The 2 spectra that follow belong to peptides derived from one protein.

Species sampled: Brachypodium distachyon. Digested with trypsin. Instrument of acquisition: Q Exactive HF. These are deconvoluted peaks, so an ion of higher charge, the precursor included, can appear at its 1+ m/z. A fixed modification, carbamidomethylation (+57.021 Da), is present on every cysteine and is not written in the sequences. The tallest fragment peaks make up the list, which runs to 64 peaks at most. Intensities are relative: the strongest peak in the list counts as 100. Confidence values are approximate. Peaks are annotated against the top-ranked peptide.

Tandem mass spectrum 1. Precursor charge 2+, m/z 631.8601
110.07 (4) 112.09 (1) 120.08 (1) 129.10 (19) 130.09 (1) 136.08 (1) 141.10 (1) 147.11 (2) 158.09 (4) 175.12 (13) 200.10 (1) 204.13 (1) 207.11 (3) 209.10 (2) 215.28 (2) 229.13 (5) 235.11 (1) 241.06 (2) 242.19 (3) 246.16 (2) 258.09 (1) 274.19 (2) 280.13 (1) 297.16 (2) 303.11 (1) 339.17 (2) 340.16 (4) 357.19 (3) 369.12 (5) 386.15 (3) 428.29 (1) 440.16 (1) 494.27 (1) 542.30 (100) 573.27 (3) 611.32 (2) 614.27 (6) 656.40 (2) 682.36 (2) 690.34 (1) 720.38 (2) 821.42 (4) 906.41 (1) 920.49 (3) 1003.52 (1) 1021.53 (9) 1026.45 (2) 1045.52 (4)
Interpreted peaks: 175.12 [y1]; 246.16 [y2]; 720.38 [y6]; 821.42 [y7]; 920.49 [y8]; 1021.53 [y9]; 242.19 [b2]; 158.09 [y1-NH3]; 229.13 [y2-NH3]; 357.19 [y3-H2O]; 1003.52 [y9-H2O]; 112.09 [immonium R-NH3]
Leading candidate: LKTVTMITEAR [98%]

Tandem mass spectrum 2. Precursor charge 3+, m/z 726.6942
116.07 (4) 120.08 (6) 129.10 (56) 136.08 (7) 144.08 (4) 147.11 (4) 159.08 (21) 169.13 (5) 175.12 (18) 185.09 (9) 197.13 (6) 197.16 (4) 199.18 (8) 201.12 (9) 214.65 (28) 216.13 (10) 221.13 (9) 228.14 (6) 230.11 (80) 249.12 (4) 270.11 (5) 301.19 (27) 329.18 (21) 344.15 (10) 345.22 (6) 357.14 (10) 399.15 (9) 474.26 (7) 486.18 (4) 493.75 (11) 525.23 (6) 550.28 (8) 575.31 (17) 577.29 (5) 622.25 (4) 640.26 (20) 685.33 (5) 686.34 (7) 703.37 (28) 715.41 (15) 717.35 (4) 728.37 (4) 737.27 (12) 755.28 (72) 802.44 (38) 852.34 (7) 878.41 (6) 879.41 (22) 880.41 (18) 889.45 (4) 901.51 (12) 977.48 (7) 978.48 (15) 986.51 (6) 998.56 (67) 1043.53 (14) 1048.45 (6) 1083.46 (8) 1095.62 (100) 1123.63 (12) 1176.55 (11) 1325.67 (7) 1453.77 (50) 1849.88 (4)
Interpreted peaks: 175.12 [y1]; 345.22 [y3]; 474.26 [y4]; 575.31 [y5]; 703.37 [y6]; 802.44 [y7]; 901.51 [y8]; 998.56 [y9]; 1095.62 [y10]; 1325.67 [y12]; 1849.88 [y18]; 159.08 [b2]; 230.11 [b3]; 329.18 [b4]; 1083.46 [b12]; 301.19 [a4]; 169.13 [int VP-CO]; 185.09 [int SP]; 197.13 [int VP]; 228.14 [int VQ]; 270.11 [int PGD]; 357.14 [int PGDS]; 399.15 [int PADD]; 525.23 [int PGDSPA]
Leading candidate: TGAVPGDSPADDPPVVQTEVAR [99%]

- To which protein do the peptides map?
  VWFA domain-containing protein (LOC100838814, I1I6Z5).

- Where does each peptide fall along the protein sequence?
  TGAVPGDSPADDPPVVQTEVAR (331-352), LKTVTMITEAR (353-363).

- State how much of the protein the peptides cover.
  The coverage comes to 33 of 519 residues, or 6%.